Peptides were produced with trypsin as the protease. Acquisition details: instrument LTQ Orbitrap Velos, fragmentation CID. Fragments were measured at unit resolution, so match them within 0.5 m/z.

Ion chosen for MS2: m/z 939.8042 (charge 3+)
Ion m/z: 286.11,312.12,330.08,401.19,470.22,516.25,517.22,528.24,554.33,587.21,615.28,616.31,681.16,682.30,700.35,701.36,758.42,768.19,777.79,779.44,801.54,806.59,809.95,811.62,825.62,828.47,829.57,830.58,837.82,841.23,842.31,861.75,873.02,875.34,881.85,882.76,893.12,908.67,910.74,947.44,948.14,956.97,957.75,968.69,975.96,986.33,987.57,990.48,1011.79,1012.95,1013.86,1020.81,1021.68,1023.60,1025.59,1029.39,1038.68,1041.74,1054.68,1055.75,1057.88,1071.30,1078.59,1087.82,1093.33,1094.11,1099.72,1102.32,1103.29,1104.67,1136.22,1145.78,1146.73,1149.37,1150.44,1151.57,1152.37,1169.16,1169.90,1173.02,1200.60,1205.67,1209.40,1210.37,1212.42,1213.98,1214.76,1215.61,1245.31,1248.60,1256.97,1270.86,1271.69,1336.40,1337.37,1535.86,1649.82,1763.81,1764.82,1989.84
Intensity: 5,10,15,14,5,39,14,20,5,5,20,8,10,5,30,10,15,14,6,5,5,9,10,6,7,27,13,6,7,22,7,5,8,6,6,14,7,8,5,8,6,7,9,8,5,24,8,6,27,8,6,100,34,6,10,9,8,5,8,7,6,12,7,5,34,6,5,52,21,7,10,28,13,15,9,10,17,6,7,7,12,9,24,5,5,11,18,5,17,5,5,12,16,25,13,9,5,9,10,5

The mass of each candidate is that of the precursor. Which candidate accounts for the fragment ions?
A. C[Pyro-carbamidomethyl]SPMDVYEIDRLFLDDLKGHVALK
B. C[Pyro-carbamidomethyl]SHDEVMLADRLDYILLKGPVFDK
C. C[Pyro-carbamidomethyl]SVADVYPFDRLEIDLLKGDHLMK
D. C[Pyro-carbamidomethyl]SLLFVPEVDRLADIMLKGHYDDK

Answer: C, C[Pyro-carbamidomethyl]SVADVYPFDRLEIDLLKGDHLMK. Matched b and y ions: 5 for A, 6 for B, 26 for C and 6 for D.

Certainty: strong
Peak labels: 312.12 b_3-H2O; 330.08 b_3; 401.19 b_4; 516.25 b_5; 517.22 b_5 iso1; 528.24 y_4; 615.28 b_6; 616.31 b_6 iso1; 700.35 y_6; 701.36 y_6 iso1; 768.19 y_19³⁺ or b_13²⁺; 806.59 y_20³⁺; 809.95 b_21³⁺; 828.47 y_7; 829.57 y_7 iso1; 841.23 y_14²⁺; 875.34 b_8; 882.76 b_15²⁺; 1011.79 y_17-H2O²⁺; 1020.81 y_17²⁺; 1054.68 y_9; 1055.75 y_9 iso1; 1093.33 y_18-H2O²⁺; 1102.32 y_18²⁺; 1145.78 b_20²⁺; 1151.57 y_19²⁺ or y_10-H2O; 1200.60 y_20-NH3²⁺ or y_20-H2O²⁺; 1209.40 y_20²⁺; 1213.98 b_21²⁺; 1270.86 b_22²⁺; 1336.40 b_23²⁺; 1535.86 b_13; 1763.81 b_15; 1764.82 b_15 iso1; 1989.84 b_17